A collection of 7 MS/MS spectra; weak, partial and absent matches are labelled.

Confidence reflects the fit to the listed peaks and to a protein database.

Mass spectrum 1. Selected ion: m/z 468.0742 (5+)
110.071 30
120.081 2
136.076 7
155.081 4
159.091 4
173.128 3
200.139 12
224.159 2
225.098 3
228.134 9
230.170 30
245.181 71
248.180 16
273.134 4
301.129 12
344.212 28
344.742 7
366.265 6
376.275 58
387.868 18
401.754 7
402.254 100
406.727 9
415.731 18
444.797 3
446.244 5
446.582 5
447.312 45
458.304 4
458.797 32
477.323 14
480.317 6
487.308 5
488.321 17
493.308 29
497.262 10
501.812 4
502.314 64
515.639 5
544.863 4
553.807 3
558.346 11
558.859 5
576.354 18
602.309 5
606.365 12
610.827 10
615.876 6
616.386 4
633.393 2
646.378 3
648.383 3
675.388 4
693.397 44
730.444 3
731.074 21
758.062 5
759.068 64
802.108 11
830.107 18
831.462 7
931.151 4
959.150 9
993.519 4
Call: (tmt)-TK(tmt)DISINIYHSETK(tmt)
Confidence: 99%
Fragment annotation: 402.254 [b3^2+], 502.314 [b5^2+], 376.275 [y1], 693.397 [y4], 458.797 [b4^2+], 110.071 [imm H], 230.170 [whole tag], 493.308 [b5-H2O^2+], 415.731 [y5^2+], 477.323 [y2], 200.139 [internal IN-CO], 606.365 [y3], 301.129 [internal YH], 497.262 [y6^2+], 610.827 [y8^2+], 406.727 [y5-H2O^2+], 228.134 [internal IN], 136.076 [imm Y], 344.742 [b2^2+], 615.876 [b7^2+], 558.859 [b6^2+], 602.309 [y8-NH3^2+], 675.388 [y4-H2O], 273.134 [internal YH-CO], 993.519 [y6], 225.098 [internal HS], 553.807 [y7^2+]

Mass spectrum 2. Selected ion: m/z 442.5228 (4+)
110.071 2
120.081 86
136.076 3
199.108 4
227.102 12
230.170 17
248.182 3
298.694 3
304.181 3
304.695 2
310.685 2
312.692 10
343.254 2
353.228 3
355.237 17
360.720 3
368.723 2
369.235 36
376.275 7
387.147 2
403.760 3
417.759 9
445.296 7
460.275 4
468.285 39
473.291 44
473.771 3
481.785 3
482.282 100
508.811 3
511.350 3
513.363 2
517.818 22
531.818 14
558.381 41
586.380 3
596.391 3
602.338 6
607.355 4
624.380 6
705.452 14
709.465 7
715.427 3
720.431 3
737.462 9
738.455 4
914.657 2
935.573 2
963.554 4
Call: (tmt)-RTHLPEVFLS(-h2o)K(tmt)
Confidence: 90%
Fragment annotation: 482.282 [b6^2+], 120.081 [imm F], 558.381 [y3], 369.235 [b4^2+], 230.170 [whole tag], 705.452 [y4], 531.818 [b7^2+], 227.102 [internal PE], 312.692 [b3^2+], 417.759 [b5^2+], 737.462 [b4], 376.275 [y1], 709.465 [a4], 445.296 [y2], 624.380 [b3], 199.108 [internal PE-CO], 963.554 [b6], 607.355 [b3-NH3], 473.771 [b6-NH3^2+], 720.431 [b4-NH3], 360.720 [b4-NH3^2+], 353.228 [y4^2+], 304.181 [b3-NH3^2+], 110.071 [imm H]

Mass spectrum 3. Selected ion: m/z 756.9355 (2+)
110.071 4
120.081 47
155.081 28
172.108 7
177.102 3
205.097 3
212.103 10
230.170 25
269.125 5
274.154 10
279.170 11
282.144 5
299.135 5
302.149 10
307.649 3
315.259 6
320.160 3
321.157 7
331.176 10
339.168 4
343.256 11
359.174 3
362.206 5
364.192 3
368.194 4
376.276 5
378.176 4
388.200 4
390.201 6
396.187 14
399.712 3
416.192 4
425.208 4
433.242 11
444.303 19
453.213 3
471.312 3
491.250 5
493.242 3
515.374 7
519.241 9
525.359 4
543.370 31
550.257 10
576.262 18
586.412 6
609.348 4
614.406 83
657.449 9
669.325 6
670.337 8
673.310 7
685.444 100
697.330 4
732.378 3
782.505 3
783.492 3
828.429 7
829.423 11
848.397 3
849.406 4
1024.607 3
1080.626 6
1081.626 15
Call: (tmt)-LTVAAPPSGGPGFL
Confidence: 99%
Fragment annotation: 685.444 [b5], 614.406 [b4], 120.081 [imm F], 543.370 [b3], 155.081 [internal GP], 230.170 [whole tag], 444.303 [b2], 396.187 [internal PPSGG], 433.242 [y4], 279.170 [y2], 343.256 [b1], 212.103 [internal GGP], 302.149 [internal PGF], 657.449 [a5], 828.429 [y9], 515.374 [a3], 315.259 [a1], 1080.626 [b10], 586.412 [a4], 269.125 [internal GGPG], 282.144 [internal PPS], 299.135 [internal PSGG], 339.168 [internal PPSG], 525.359 [b3-H2O], 453.213 [internal PSGGPG], 493.242 [internal PPSGGP], 177.102 [internal GF-CO], 359.174 [internal GPGF], 205.097 [internal GF], 782.505 [b6]

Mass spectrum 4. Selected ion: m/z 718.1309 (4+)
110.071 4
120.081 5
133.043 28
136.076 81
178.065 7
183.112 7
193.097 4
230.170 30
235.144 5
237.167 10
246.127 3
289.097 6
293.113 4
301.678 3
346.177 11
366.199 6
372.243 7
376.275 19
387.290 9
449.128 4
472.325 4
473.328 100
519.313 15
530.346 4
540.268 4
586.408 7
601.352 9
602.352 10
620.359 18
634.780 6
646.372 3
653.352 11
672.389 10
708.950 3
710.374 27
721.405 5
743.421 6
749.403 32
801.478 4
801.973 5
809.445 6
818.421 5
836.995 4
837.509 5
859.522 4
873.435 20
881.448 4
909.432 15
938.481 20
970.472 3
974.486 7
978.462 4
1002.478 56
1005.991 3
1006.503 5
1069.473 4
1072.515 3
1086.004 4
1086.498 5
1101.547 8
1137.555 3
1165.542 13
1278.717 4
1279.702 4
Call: (tmt)-AAFTEC(cam)C(cam)QAAD(cam)K(tmt)AAC(cam)LLPK(tmt)
Confidence: 70%
Fragment annotation: 473.328 [y2], 749.403 [b5], 230.170 [whole tag], 133.043 [imm C(cam)], 376.275 [y1], 620.359 [b4], 519.313 [b3], 909.432 [b6], 602.352 [b4-H2O], 237.167 [y2^2+], 672.389 [internal AAD(cam)K(tmt)], 601.352 [internal AD(cam)K(tmt)], 586.408 [y3], 372.243 [b2], 1086.498 [b15^2+ isotope], 721.405 [a5], 120.081 [imm F], 801.973 [y10^2+ isotope], 836.995 [y11^2+], 801.478 [y10^2+], 859.522 [y5], 1069.473 [b7], 449.128 [internal C(cam)C(cam)Q], 1086.004 [b15^2+], 970.472 [b13^2+], 1005.991 [b14^2+]

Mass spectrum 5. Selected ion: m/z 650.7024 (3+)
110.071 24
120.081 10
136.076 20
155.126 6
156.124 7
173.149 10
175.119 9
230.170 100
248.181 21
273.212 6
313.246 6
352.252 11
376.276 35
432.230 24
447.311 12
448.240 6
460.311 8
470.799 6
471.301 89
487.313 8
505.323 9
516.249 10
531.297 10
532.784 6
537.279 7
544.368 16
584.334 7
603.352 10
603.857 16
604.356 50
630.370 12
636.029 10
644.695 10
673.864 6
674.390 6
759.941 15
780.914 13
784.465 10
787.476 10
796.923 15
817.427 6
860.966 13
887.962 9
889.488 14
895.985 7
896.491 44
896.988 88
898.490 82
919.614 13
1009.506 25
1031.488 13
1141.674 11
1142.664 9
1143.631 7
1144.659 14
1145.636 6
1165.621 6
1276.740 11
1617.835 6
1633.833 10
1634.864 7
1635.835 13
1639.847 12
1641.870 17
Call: (tmt)-SDVVYTDWK(tmt)K(tmt) with a sodium ion in place of a proton (+21.982 Da); the site is not settled
Confidence: 40%
Fragment annotation: 230.170 [whole tag], 376.276 [y1], 432.230 [b2], 136.076 [imm Y], 759.941 [y8^2+], 1031.488 [b7], 919.614 [y3], 630.370 [b4], 531.297 [b3], 644.695 [prec-H2O^3+], 460.311 [y3^2+]

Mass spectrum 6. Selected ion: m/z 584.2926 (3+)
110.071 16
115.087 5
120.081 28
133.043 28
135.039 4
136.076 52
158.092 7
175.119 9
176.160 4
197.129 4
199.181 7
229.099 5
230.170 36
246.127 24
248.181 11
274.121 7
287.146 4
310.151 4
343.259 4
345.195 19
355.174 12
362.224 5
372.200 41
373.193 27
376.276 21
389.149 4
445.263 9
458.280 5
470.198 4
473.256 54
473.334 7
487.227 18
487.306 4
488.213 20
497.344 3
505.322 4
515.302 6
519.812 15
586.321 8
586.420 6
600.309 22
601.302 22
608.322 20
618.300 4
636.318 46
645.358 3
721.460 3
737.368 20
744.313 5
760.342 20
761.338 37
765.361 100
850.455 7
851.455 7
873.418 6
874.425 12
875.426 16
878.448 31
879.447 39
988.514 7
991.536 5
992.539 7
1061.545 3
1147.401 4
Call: (tmt)-DQYELLC(cam)LDNT(-h2o)R
Confidence: 90%
Fragment annotation: 765.361 [b4], 473.256 [b2], 136.076 [imm Y], 636.318 [b3], 372.200 [y3], 230.170 [whole tag], 878.448 [b5], 133.043 [imm C(cam)], 246.127 [internal LC(cam)-CO], 600.309 [y5], 760.342 [y6], 737.368 [a4], 608.322 [a3], 345.195 [b1], 487.227 [y4], 355.174 [y3-NH3], 175.119 [y1], 445.263 [a2], 851.455 [a5 isotope], 158.092 [y1-NH3], 274.121 [internal LC(cam)], 850.455 [a5], 992.539 [b6 isotope], 873.418 [y7], 991.536 [b6], 470.198 [y4-NH3], 389.149 [internal C(cam)LD]

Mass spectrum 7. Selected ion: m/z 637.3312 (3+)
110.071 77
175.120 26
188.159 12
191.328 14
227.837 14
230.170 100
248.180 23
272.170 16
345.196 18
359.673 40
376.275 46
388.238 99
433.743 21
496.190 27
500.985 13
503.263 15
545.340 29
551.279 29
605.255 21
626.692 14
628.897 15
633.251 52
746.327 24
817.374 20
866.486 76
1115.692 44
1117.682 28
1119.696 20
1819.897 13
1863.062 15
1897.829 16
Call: (tmt)-DC(triox)HLAQVPSHTVVAR
Confidence: 90%
Fragment annotation: 230.170 [whole tag], 110.071 [imm H], 866.486 [y8], 633.251 [b3], 545.340 [y5], 496.190 [b2], 175.120 [y1], 746.327 [b4], 605.255 [a3], 433.743 [y8^2+], 817.374 [b5], 345.196 [b1]

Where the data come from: The specimen is from Homo sapiens. Recorded for this sample: material: vitreous humor. The proteins had been digested by trypsin. Instrument and fragmentation method: Orbitrap Exploris 480, HCD.